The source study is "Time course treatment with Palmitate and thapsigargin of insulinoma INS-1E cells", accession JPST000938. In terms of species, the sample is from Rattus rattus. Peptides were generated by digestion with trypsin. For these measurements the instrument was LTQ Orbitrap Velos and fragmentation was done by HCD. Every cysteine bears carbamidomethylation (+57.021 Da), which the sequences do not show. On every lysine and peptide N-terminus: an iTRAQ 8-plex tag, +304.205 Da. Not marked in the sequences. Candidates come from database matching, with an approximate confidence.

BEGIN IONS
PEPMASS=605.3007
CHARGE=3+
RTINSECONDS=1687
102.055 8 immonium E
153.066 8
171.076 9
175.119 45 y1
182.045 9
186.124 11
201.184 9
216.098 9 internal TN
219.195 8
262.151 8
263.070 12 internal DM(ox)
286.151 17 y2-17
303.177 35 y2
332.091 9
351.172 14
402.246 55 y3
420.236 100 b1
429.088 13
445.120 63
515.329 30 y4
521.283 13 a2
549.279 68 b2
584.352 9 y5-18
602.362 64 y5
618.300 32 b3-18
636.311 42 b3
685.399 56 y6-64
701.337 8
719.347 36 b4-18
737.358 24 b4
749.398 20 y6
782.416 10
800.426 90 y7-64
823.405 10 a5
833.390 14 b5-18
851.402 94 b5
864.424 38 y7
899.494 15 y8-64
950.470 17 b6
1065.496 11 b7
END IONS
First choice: DESTNVDM(ox)SLVQR (99%)
PTMs: oxidation on M8; Formula: C66[13C]7H124N21[15N]O29S; Theoretical neutral mass: 1812.8830 Da; Error: -1.5 ppm; Bond coverage: 12 of 12; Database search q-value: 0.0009; Neutral mass: 1812.880 Da